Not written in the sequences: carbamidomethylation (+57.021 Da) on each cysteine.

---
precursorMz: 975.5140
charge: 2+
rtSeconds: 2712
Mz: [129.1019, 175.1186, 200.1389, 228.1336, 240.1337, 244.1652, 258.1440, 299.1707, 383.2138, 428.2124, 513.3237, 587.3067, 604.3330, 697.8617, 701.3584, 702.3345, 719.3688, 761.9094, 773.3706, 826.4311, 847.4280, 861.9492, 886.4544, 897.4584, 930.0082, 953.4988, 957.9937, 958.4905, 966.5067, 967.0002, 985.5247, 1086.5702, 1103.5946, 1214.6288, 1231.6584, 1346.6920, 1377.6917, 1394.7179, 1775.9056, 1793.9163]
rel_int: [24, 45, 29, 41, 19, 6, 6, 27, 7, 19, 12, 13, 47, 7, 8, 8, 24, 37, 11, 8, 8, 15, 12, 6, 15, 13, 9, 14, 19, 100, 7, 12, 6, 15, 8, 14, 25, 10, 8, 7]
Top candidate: NLAEKYQTVIADICRR
Confidence: 0.99
Runners-up: none found
Intensity explained: 83% | Bond coverage: 9 of 15 | From protein: Squalene synthase (FDFT1, P37268) | Protein positions: 134-149 | Measured neutral mass: 1949.013 Da | Order not fixed by the main ion series: N1-L2, T8-A11, I13-R15
Annotation:
| m/z | ion |
|---|---|
| 175.1186 | y1 |
| 200.1389 | a2 |
| 228.1336 | b2 |
| 240.1337 | internal EK-18 |
| 258.1440 | internal EK |
| 299.1707 | b3 |
| 428.2124 | b4 |
| 587.3067 | y4-17 |
| 604.3330 | y4 |
| 697.8617 | y11^2 |
| 701.3584 | b6-18 |
| 719.3688 | b6 |
| 761.9094 | y12^2 |
| 773.3706 | y6-17 |
| 826.4311 | y13^2 |
| 847.4280 | b7 |
| 861.9492 | y14^2 |
| 886.4544 | y7-17 |
| 966.5067 | parent-18^2 |
| 967.0002 | parent-17^2 |
| 985.5247 | y8-17 |
| 1086.5702 | y9-17 |
| 1103.5946 | y9 |
| 1214.6288 | b11-17 |
| 1231.6584 | b11 |
| 1346.6920 | b12 |
| 1377.6917 | y11-17 |
| 1394.7179 | y11 |
| 1775.9056 | b15 |

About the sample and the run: The sample was obtained from Homo sapiens. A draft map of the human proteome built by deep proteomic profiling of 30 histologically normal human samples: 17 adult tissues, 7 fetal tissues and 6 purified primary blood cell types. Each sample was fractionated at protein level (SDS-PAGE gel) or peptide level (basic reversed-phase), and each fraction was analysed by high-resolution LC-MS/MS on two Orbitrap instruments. Experimental condition: clinical group: histologically normal; time: fetal; material: testis; extract: basic reversed-phase peptide fractionation; method: basic reversed-phase fractionation, LTQ Orbitrap Elite; fraction: 25. Proteolysis was carried out with trypsin. How were the ions fragmented? By HCD.